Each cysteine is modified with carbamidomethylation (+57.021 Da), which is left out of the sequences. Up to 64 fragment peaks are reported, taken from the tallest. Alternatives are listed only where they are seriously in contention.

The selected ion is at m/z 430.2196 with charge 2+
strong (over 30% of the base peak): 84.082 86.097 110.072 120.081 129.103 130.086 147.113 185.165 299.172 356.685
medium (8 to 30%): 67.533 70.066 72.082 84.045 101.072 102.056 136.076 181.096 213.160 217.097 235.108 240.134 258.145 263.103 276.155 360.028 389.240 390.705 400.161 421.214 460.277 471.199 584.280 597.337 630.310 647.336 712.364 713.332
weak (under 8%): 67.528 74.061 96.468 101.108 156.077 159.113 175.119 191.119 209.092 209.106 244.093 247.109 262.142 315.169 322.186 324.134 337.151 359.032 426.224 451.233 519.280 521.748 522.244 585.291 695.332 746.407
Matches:
  FDHAIEK [0.99]
PTMs: none
Molecular formula: C39H58N10O12
Bond coverage: 6 of 6
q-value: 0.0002
Measured neutral mass: 858.425 Da
Order not fixed by the main ion series: none
Ions assigned: 120.081 immonium F, 299.172 y5(2+), 129.103 y1-H2O, 147.113 y1, 86.097 immonium L/I, 84.082 immonium K-NH3, 130.086 y1-NH3, 110.072 immonium H, 356.685 y6(2+), 597.337 y5, 421.214 precursor-H2O(2+), 471.199 b4, 235.108 a2, 460.277 y4, 712.364 y6, 400.161 b3, 276.155 y2, 258.145 y2-H2O, 713.332 b6, 84.045 immonium E-H2O, 584.280 b5, 263.103 b2, 102.056 immonium E, 389.240 y3, 322.186 int HAI, 451.233 int HAIE, 101.108 immonium K, 695.332 y6-NH3

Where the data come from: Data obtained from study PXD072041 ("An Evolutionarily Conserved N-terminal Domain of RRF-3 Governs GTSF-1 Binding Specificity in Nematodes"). Organisms in this study: Caenorhabditis briggsae and Pristionchus pacificus. Gravid adult lysate immunoprecipitation; short SDS-PAGE run, in-gel trypsin digestion, StageTip desalting; nano-LC C18 94 min gradient on Q Exactive Plus, top 10 data-dependent acquisition, label-free quantification with MaxQuant. Recorded for this sample: material: whole animals (gravid adults); genotype: wild type; treatment: IgG control (rabbit IgG); time: adult; extract: immunoprecipitation. Protease for the digest: trypsin. Instrument = Q Exactive Plus; fragmentation = HCD.